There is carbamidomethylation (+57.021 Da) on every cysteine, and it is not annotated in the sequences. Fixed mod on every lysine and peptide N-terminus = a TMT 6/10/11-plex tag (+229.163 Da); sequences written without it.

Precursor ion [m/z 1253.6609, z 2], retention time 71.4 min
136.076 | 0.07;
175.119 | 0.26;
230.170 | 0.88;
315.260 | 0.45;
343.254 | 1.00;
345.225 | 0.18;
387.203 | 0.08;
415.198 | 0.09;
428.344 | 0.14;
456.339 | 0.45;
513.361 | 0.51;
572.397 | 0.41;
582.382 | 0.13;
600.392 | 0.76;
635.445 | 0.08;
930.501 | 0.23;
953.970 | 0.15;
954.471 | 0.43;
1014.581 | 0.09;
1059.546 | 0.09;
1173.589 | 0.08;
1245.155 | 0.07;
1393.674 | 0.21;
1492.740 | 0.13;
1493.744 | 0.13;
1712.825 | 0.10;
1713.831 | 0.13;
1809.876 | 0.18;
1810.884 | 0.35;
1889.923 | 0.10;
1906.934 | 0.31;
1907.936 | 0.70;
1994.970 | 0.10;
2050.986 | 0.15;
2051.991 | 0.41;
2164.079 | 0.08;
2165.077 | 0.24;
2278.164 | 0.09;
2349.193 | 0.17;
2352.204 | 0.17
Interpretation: LIGSPPGYVGYNEGGQLTEAVR
ID confidence: 0.99
Elemental formula: C109[13C]4H177N28[15N]O35
Monoisotopic mass: 2505.3066 Da
Precursor neutral mass: 2505.307 Da
Residues the ladder does not order: G7-Y8, G10-Y11, G14-E19, A20-V21
Fragment annotation: 343.254 (b1), 230.170 (tag ion), 600.392 (b4), 1907.936 (y18 iso1), 513.361 (b3), 456.339 (b2), 315.260 (a1), 572.397 (a4), 1810.884 (y17 iso1), 1906.934 (y18), 175.119 (y1), 930.501 (y9), 1393.674 (y13), 345.225 (y3), 1809.876 (y17), 2050.986 (y20), 953.970 (y18++), 428.344 (a2), 1493.744 (y14 iso1), 1713.831 (y16 iso1), 1492.740 (y14), 582.382 (b4-H2O), 1712.825 (y16), 415.198 (internal PPGY), 1014.581 (b8), 1059.546 (y10), 2164.079 (y21), 1173.589 (y11), 136.076 (Y immonium), 1245.155 (p-NH3++)

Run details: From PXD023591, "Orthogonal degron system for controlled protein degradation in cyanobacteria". The specimen is from Synechococcus elongatus PCC 7942 = FACHB-805. Experimental condition: strain: PCC 7942; method: TMT labelling, nanoLC-MS/MS Q Exactive HF-X, HCD DDA; mixed conditions: uninduced, 2 h induced, 4 h induced degron system (3 replicates each). Digestion enzyme: trypsin.